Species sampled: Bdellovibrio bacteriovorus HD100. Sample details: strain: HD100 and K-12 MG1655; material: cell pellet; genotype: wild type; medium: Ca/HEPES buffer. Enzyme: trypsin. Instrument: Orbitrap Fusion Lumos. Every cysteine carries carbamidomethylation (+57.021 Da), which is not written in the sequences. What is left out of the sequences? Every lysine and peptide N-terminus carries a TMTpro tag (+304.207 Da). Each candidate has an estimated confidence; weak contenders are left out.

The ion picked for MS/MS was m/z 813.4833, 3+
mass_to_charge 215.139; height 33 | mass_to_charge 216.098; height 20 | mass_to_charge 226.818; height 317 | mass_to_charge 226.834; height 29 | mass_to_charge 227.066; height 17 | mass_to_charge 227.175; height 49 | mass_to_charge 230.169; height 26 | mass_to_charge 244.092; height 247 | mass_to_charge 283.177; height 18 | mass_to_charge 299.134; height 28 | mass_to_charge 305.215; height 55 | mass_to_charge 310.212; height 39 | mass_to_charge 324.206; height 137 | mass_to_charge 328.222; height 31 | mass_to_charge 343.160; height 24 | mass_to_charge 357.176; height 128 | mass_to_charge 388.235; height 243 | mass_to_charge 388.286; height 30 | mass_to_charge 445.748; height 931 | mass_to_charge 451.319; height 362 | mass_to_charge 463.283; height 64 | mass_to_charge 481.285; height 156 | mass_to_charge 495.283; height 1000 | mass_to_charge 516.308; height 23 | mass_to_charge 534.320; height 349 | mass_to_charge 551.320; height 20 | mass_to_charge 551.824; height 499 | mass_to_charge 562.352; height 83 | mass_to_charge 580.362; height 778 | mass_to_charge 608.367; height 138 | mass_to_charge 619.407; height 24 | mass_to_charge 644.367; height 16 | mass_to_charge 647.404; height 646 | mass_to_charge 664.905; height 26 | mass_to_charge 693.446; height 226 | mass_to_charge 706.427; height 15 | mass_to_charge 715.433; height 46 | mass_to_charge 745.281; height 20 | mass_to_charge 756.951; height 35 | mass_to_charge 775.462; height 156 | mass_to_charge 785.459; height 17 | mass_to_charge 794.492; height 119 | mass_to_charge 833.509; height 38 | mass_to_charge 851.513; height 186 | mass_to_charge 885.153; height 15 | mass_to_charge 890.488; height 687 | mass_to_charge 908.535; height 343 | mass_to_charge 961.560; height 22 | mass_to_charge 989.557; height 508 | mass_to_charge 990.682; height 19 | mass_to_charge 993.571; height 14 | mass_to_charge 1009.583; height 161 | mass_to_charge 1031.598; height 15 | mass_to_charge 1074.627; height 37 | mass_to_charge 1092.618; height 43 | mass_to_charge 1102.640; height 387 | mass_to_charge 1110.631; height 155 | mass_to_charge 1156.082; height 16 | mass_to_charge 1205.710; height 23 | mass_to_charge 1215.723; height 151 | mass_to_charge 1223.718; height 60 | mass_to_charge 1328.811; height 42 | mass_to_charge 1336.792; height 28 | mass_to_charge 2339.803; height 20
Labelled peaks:
y2: 580.362
b6: 890.488
b4: 647.404
b7: 989.557
b8: 1102.640
y1: 451.319
b3: 534.320
y6: 908.535
QD internal: 244.092
y3: 693.446
y5: 851.513
y7: 1009.583
b5: 775.462
y8: 1110.631
b9: 1215.723
IQD internal: 357.176
y4: 794.492
y2-18: 562.352
b2: 463.283
y9: 1223.718
intact tag: 305.215
II internal: 227.175
y8-18: 1092.618
b10: 1328.811
IIT-18 internal: 310.212
y5-18: 833.509
IT internal: 215.139
IIT internal: 328.222
y10: 1336.792
a4: 619.407
QDV internal: 343.160
y9-18: 1205.710
b3-18: 516.308
a7: 961.560
TGG internal: 216.098
Match: GTAIQDVIIITTGGTIEK, 99%
Calculated monoisotopic mass: 2437.4289 Da | Mass error: -0.3 ppm | Explained intensity: 62% | Bonds covered: 16 of 17 | Taxon: Bdellovibrio bacteriovorus | Precursor neutral mass: 2437.428 Da | Order not shown by the fragments: G1-T2